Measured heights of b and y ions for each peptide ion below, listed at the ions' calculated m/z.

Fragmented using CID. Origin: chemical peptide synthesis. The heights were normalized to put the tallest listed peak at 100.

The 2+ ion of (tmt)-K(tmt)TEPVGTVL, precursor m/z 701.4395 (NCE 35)
```text
• [457.789,7] "b(4)^2"
• [507.323,30] "b(5)^2"
• [535.834,19] "b(6)^2"
• [585.361,11] "y(6)"
• [586.358,92] "b(7)^2"
• [587.428,9] "b(1)"
• [635.892,100] "b(8)^2"
• [688.476,2] "b(2)"
• [815.451,1] "y(8)"
• [817.518,19] "b(3)"
• [1013.640,6] "b(5)"
• [1070.661,3] "b(6)"
• [1171.709,3] "b(7)"
```

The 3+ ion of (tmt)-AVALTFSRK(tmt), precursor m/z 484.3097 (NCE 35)
```text
• [188.642,9] "y(1)^2"
• [266.692,5] "y(2)^2"
• [301.207,36] "b(1)"
• [310.208,9] "y(3)^2"
• [376.276,100] "y(1)"
• [383.742,14] "y(4)^2"
• [400.276,27] "b(2)"
• [434.266,9] "y(5)^2"
• [471.313,68] "b(3)"
• [526.327,32] "y(7)^2"
• [538.327,64] "b(8)^2"
• [575.861,77] "y(8)^2"
• [584.397,86] "b(4)"
• [685.445,77] "b(5)"
• [832.513,9] "b(6)"
• [867.525,5] "y(5)"
• [919.545,5] "b(7)"
```

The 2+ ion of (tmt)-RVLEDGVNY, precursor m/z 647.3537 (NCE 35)
```text
• [296.124,3] "y(2)"
• [364.237,6] "b(4)^2"
• [386.271,2] "b(1)"
• [421.750,100] "b(5)^2"
• [450.261,3] "b(6)^2"
• [499.795,6] "b(7)^2"
• [556.817,62] "b(8)^2"
• [598.424,2] "b(3)"
• [727.466,3] "b(4)"
• [842.493,10] "b(5)"
• [899.515,2] "b(6)"
• [998.583,11] "b(7)"
• [1112.626,2] "b(8)"
```